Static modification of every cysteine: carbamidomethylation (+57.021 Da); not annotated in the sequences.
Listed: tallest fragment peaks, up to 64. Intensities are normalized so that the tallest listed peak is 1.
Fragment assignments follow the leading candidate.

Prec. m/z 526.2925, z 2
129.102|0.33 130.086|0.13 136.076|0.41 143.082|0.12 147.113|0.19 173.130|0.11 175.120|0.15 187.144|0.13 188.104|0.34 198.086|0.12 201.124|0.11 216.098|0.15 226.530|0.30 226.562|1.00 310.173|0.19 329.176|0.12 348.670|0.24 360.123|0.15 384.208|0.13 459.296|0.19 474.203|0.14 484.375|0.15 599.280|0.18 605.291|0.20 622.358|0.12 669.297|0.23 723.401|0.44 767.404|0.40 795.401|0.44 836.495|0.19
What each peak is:
  147.113 y1
  459.296 y4
  622.358 y5
  723.401 y6
  836.495 y7
  216.098 b2
  329.176 b3
  129.102 y1-H2O
  130.086 y1-NH3
  201.124 y2-NH3
  198.086 b2-H2O
  188.104 a2
  136.076 imm. Y
ID: NTLTYIQAK
Certainty: 99%
Elemental formula: C47H78N12O15 | Theoretical neutral mass: 1050.5710 Da | Precursor mass error: -0.5 ppm | Explained intensity: 40% | Bonds covered: 5 of 8 | Protein: Vacuolar protein sorting-associated protein 35 (FOMPIDRAFT_1025930, S8DP57) | Measured neutral mass: 1050.570 Da

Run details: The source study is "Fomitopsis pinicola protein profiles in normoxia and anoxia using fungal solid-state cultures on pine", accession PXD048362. Species of origin: Fomitopsis pinicola. Protease for the digest: trypsin. Instrument used: Orbitrap Exploris 480.